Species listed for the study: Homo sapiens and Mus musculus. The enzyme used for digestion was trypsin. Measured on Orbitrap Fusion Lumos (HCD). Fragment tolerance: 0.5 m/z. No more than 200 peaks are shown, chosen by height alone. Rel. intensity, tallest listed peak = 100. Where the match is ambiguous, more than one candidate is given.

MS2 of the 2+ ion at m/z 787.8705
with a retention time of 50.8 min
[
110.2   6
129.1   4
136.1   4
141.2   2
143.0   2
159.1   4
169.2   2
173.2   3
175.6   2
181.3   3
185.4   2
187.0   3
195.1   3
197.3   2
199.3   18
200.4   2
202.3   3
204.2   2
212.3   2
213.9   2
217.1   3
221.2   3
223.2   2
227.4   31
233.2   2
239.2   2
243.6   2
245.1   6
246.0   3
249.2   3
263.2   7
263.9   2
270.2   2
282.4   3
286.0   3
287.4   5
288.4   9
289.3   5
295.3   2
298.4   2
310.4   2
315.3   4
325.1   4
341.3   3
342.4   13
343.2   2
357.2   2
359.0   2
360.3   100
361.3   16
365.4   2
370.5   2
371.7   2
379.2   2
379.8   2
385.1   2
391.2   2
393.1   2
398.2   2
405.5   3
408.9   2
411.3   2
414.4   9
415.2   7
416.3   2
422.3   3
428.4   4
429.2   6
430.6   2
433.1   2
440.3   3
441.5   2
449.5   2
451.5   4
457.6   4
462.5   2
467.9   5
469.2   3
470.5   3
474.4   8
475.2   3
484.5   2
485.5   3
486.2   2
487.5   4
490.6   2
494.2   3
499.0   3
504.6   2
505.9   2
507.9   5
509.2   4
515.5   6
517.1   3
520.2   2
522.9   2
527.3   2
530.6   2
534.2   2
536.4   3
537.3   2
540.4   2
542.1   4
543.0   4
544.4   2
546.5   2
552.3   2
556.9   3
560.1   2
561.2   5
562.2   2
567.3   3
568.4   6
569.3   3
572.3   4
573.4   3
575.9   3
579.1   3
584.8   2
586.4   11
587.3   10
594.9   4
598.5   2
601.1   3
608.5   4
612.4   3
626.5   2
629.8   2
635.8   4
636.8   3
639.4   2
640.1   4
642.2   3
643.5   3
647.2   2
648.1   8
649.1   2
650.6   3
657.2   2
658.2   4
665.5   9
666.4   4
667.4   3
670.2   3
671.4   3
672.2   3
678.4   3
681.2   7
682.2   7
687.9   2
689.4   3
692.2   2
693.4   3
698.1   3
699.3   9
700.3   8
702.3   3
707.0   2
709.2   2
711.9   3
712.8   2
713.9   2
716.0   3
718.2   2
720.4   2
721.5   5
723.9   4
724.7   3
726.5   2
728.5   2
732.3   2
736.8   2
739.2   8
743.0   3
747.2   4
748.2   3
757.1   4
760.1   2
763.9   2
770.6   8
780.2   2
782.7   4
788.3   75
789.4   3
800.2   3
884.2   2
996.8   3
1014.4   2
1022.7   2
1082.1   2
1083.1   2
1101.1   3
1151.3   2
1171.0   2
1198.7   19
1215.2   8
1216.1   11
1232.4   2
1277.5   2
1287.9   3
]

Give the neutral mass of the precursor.
Computed: 1573.726 Da. Method: (m/z − 1.00728) × 2.

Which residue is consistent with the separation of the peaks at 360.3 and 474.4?
Delta = 114.1; match: asparagine (N) (residue mass 114.0).

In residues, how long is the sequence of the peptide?
It contains 14 residues.

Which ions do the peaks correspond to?
263.2 (y_2 +ED) | 360.3 (y_3 +P) | 474.4 (y_4 +N) | 414.4 (b_3 +YLH) | 586.4 (b_5 +TA) | 699.3 (b_6 +L) | 342.4 (y_3-18) | 568.4 (b_5-18) | 1198.7 (b_11-17) | 249.2 (a_2) | 110.2 (immonium H) | 361.3 (y_3 iso1) | 475.2 (y_4 iso1)

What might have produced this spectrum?
YLHTALESVSNPED
Est. probability: 99%

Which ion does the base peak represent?
m/z 360.3: y_3, the last 3 residues (PED), charge 1+.